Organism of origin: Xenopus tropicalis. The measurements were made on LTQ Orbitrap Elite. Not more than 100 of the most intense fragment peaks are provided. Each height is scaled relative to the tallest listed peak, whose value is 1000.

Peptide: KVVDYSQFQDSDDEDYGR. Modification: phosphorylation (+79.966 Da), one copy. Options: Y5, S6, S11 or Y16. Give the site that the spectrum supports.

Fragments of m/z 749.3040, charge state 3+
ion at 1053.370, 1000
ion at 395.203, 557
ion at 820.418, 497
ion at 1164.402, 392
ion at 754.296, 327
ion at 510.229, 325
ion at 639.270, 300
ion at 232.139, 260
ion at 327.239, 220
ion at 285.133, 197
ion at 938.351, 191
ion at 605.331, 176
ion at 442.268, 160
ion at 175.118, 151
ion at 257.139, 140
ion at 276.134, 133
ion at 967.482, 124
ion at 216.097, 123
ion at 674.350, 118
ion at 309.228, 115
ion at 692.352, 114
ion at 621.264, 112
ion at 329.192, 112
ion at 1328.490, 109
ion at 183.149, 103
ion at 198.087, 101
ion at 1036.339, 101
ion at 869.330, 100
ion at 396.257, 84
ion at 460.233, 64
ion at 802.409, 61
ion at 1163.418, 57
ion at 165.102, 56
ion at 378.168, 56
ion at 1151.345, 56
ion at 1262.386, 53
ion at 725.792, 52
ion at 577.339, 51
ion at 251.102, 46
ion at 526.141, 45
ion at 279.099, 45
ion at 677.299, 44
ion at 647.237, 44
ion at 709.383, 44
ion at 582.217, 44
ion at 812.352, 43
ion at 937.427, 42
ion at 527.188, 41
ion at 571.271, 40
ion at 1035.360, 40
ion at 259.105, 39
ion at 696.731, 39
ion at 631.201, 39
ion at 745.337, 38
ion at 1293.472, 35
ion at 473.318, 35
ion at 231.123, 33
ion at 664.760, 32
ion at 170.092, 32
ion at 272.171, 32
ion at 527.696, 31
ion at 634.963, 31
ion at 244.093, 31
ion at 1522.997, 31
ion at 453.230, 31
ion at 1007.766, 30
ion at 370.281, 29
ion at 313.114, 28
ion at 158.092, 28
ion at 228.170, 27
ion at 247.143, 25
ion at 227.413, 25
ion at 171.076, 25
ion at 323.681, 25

With the modification on S11 there is a fit to b6+ at 692.352, b7+ at 820.418 and b8+ at 967.482; with it on S6 there is not. For y3+ at 395.203, y4+ at 510.229 and y6+ at 754.296, S11 gives a match and placement on Y16 gives none. ion(s): b5+ at 605.331, b7+ at 820.418 and b8+ at 967.482 | fits: S11 | does not fit: Y5. Modified at S11: KVVDYSQFQDS[Phospho]DDEDYGR.

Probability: 99%
Annotation: 1053.370 is y9-H3PO4+, 395.203 is y3+, 820.418 is b7+, 754.296 is y6+, 510.229 is y4+, 639.270 is y5+, 232.139 is y2+, 327.239 is b3+, 938.351 is y8-H3PO4+, 605.331 is b5+, 442.268 is b4+, 175.118 is y1+, 276.134 is internal QF, 967.482 is b8+, 216.097 is internal SQ, 674.350 is b6-H2O+, 309.228 is b3-H2O+, 692.352 is b6+, 621.264 is y5-H2O+, 1328.490 is y11-H3PO4+, 198.087 is internal SQ-H2O, 869.330 is y7+, 802.409 is b7-H2O+, 378.168 is internal VDY, 1151.345 is y9+, 1262.386 is y10-NH3+, 577.339 is a5+, 251.102 is internal YS, 279.099 is internal DY, 527.188 is y9-H3PO4++, 631.201 is y10-H2O++, 664.760 is y11-H3PO4++, 527.696 is y9-H3PO4++ iso1, 244.093 is internal QD, 158.092 is y1-NH3+, 228.170 is b2+